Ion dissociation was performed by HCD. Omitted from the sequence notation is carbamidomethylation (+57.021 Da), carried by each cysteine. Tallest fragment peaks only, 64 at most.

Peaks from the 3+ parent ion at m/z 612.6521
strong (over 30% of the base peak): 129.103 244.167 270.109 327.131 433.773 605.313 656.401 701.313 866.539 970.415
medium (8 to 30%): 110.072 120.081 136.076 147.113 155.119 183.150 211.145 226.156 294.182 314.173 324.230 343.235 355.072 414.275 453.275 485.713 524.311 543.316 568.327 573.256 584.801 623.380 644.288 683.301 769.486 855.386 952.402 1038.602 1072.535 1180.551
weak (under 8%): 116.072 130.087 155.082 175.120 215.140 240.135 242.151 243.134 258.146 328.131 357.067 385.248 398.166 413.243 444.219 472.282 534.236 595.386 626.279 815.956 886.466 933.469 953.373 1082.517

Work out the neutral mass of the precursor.
The value is 1834.934 Da, the product of (m/z − 1.00728) and 3.

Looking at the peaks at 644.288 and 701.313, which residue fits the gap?
That is a gap of 57.025, so it matches glycine (G) (residue mass 57.021).

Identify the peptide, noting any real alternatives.
KEGEEAGPGDPLLEAVPK, almost certain, 99%

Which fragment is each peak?
970.415 b10, 244.167 y2, 433.773 y8(2+), 656.401 y6, 866.539 y8, 701.313 b7, 270.109 int(PGD), 129.103 y1-H2O, 327.131 int(GPGD), 543.316 y5, 623.380 int(PLLEAV), 644.288 b6, 769.486 y7, 183.150 int(PL-CO), 524.311 int(PLLEA), 147.113 y1, 211.145 int(PL), 226.156 y2-H2O, 683.301 b7-H2O, 568.327 y11(2+), 573.256 b5, 314.173 int(LEA), 952.402 b10-H2O, 414.275 y4, 855.386 b9, 1180.551 b12, 453.275 int(PLLE), 485.713 b10(2+), 324.230 int(PLL), 343.235 y3, 130.087 y1-NH3, 155.082 int(GP), 626.279 b6-H2O, 243.134 int(LE), 240.135 b2-H2O, 413.243 int(LEAV), 534.236 b11(2+), 258.146 b2, 215.140 int(LE-CO), 385.248 y7(2+)

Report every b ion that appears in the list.
b2, b5, b6, b7, b9, b10, b11 and b12.

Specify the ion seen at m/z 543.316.
At m/z 543.316 the ion is y5, which denotes the last 5 residues (EAVPK), charge 1+.

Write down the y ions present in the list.
y1, y2, y3, y4, y5, y6, y7, y8 and y11.

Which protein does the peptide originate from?
Hsp90 co-chaperone Cdc37 (CDC37, Q16543), residues 352 to 369.